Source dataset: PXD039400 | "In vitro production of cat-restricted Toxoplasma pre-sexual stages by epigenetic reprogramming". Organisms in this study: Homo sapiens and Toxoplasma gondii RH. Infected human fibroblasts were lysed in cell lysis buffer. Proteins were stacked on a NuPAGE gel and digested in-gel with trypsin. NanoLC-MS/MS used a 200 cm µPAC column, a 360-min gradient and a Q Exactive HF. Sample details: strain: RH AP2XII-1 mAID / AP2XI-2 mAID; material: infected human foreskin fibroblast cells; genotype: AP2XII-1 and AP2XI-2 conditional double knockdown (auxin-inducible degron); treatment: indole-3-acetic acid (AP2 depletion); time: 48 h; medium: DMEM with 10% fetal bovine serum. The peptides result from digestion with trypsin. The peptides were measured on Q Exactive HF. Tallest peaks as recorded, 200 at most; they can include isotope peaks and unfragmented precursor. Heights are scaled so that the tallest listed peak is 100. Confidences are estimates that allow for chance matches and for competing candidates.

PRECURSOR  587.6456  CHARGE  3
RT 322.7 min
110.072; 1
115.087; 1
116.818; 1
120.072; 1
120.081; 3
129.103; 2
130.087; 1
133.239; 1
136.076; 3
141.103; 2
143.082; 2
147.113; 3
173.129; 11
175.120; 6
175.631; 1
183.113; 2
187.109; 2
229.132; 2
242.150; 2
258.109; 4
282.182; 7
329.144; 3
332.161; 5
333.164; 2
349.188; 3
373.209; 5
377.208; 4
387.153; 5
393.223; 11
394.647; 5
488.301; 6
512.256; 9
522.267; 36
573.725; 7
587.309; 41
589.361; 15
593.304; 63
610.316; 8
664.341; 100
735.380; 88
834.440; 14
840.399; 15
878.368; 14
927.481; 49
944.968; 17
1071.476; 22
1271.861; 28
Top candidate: LSVLQEAADVAAAEFAR
Conf.: highly likely, 90%
Modifications: none
Formula: C77H125N21O26
Calculated mass: 1759.9105 Da
Error: +2.6 ppm
Intensity explained: 65%
Bonds covered: 7 of 16
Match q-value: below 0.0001
Protein match: DnaJ domain-containing protein (BN1205_019370, B9Q6D3)
Residues: 396-412
Species: Toxoplasma gondii
Order not fixed by the main ion series: L1-D9, F15-A16
Fragment annotation: internal AA-CO 115.087, immonium F 120.081, internal AA 143.082, a2 173.129, y1 175.120, b2-H2O 183.113, internal SV 187.109, y2-NH3 229.132, internal LQ 242.150, internal QE 258.109, b3-H2O 282.182, internal QEA 329.144, internal EAAD 387.153, y3 393.223, y4 522.267, y5 593.304, y6 664.341, y7 735.380, y8 834.440, b9 927.481